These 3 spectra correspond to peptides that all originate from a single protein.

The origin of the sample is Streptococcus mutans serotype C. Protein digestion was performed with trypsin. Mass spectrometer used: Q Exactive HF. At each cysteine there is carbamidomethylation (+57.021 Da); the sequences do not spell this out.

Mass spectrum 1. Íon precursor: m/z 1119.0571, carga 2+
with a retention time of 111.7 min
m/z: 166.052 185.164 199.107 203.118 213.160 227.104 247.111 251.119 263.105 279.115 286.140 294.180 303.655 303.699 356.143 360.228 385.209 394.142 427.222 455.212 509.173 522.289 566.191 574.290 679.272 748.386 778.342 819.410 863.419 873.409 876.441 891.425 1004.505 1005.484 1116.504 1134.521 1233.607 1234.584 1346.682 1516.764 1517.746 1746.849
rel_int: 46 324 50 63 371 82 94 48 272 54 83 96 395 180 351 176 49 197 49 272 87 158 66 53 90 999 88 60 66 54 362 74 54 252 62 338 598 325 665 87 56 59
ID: VIFMDDGIIVEEGAPEEVFK
Estimated confidence: 0.99
Matched peaks: a2 185.164, internal-PE-CO 199.107, b2 213.160, internal-PE 227.104, internal-FM-CO 251.119, internal-FM 279.115, internal-DGI 286.140, y2 294.180, internal-PEE 356.143, b3 360.228, internal-FMD 394.142, internal-PEEV 455.212, y4 522.289, y6 748.386, b7 778.342, y7 819.410, b8-H2O 873.409, y8 876.441, b8 891.425, b9 1004.505, y9 1005.484, y10-H2O 1116.504, y10 1134.521, y11 1233.607, y12 1346.682, y14 1516.764, y16 1746.849

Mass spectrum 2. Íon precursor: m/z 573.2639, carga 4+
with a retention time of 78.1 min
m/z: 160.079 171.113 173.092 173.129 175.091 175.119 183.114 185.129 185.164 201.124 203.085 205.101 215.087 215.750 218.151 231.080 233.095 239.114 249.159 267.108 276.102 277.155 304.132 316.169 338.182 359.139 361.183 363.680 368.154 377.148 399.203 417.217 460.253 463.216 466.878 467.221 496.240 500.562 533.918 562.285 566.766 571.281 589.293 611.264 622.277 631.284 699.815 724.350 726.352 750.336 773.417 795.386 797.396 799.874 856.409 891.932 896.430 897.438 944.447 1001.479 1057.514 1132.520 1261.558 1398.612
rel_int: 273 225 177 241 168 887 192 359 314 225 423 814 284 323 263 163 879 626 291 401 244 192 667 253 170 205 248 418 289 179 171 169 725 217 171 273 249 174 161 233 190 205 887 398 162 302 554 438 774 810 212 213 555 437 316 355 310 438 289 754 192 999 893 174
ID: SGMTMAIVTHEMGFAHEVADR
Estimated confidence: 0.99
Matched peaks: internal-VA 171.113, internal-VT-CO 173.129, internal-MA-CO 175.091, y1 175.119, internal-VT-H2O 183.114, internal-AI 185.129, internal-VT 201.124, internal-MA 203.085, internal-MT-CO 205.101, internal-MT-H2O 215.087, internal-MT 233.095, internal-TH 239.114, internal-HE 267.108, b3 276.102, internal-TMA 304.132, internal-MAI 316.169, internal-VTH 338.182, b4-H2O 359.139, y3 361.183, y6++ 363.680, internal-THE 368.154, b4 377.148, y7++ 399.203, internal-TMAI 417.217, y4 460.253, y12+++ 466.878, internal-VTHE 467.221, y13+++ 500.562, y10++ 566.766, y15+++ 571.281, y5 589.293, y11-H2O++ 622.277, y11++ 631.284, y12++ 699.815, y6 726.352, y13++ 750.336, y7 797.396, y14++ 799.874, y15++ 856.409, y16++ 891.932, y8 944.447, y9 1001.479, y10 1132.520, y11 1261.558, y12 1398.612

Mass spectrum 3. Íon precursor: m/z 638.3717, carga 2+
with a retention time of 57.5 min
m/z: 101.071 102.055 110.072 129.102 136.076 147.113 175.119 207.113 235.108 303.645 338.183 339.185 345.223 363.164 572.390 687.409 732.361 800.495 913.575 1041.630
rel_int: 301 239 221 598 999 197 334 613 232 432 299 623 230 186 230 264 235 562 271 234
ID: AYQLLDKVGLR
Estimated confidence: 0.99
Matched peaks: imm. Q 101.071, imm. Y 136.076, y1 175.119, a2 207.113, b2 235.108, y3 345.223, b3 363.164, y5 572.390, y6 687.409, y7 800.495, y8 913.575, y9 1041.630

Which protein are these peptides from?
Amino acid ABC transporter ATP-binding protein (IGS65_005115, A0AAX1K0P0).

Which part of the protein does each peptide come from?
AYQLLDKVGLR (121-131), SGMTMAIVTHEMGFAHEVADR (189-209), VIFMDDGIIVEEGAPEEVFK (210-229).

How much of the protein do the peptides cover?
That is 52 of 244 residues, so 21%.